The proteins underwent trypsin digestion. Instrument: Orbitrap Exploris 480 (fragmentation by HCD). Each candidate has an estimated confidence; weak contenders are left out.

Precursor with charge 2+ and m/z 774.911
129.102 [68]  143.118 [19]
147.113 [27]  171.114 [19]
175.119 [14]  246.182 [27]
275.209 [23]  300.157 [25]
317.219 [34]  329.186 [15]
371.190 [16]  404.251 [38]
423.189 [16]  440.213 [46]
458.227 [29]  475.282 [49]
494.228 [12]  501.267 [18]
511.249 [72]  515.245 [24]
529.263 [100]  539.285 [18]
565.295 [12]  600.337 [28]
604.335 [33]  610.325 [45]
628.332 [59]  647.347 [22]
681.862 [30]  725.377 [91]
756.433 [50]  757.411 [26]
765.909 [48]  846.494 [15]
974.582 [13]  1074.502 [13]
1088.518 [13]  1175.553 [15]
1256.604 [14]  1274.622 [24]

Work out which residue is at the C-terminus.
Lysine (K).

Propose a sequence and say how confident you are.
#1 VSGSDEKELETVKK (0.99)

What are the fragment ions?
147.113 = y1; 275.209 = y2; 846.494 = y7; 974.582 = y8; 681.862 = y12 2+; 725.377 = y13 2+; 1074.502 = b10; 1175.553 = b11; 1274.622 = b12; 129.102 = y1-H2O; 1256.604 = b12-H2O; 765.909 = precursor-H2O 2+

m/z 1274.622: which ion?
m/z 1274.622 is due to b12, that is, the first 12 residues (VSGSDEKELETV), charge 1+.

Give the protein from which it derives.
DUF2853 domain-containing protein (Celly_2687, F0RAE1, Cellulophaga lytica), residues 47 to 60.